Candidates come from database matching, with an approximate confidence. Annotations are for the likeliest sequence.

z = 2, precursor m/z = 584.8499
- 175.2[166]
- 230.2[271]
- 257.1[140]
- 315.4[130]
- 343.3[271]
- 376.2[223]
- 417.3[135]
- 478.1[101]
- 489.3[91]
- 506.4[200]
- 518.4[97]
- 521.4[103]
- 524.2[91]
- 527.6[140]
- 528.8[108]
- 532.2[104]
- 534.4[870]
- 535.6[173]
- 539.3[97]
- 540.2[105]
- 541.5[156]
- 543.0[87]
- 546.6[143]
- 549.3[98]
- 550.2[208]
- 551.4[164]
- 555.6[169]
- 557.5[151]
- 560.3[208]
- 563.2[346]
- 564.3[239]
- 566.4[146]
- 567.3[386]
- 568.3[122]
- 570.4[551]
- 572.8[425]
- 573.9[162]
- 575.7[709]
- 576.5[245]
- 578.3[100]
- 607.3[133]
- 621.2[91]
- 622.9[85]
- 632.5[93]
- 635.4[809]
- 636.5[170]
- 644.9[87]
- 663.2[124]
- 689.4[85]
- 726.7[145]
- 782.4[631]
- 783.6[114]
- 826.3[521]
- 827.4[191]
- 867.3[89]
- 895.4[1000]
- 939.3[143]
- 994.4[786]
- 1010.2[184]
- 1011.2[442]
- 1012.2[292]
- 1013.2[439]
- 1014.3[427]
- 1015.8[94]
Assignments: 175.2 y1 | 534.4 y4 | 663.2 y5 | 826.3 y6 | 343.3 b1 | 506.4 b2 | 635.4 b3 | 782.4 b4 | 895.4 b5 | 994.4 b6 | 257.1 y2-NH3 | 315.4 a1 | 607.3 a3 | 575.7 precursor-H2O 2+ | 636.5 b3 M+1 | 783.6 b4 M+1 | 827.4 y6 M+1
Candidate sequences:
- (+229.16)-LYEFIVR, 99%
Modified residues: a TMT 6/10/11-plex tag on the N-terminus | Theoretical neutral mass: 1167.6855 Da | Precursor error: -0.2 ppm | Intensity explained: 45% | Bonds covered: 6 of 6 | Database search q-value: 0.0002 | Protein: DNA topoisomerase 3-alpha (TOP3A, Q13472) | Species: Homo sapiens | Order not shown by the fragments: none

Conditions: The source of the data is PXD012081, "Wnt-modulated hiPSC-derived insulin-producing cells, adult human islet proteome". Taxonomy: Homo sapiens. Sample details: run type: fraction series; material: hiPSC-derived pancreatic endocrine cells and adult pancreatic islets (mixed in TMT pool); extract: basic pH reversed-phase peptide fraction. Digested with trypsin. Fragmentation by CID; spectra measured on Orbitrap Fusion. Fragment masses are of low resolution, good to about 0.5 m/z.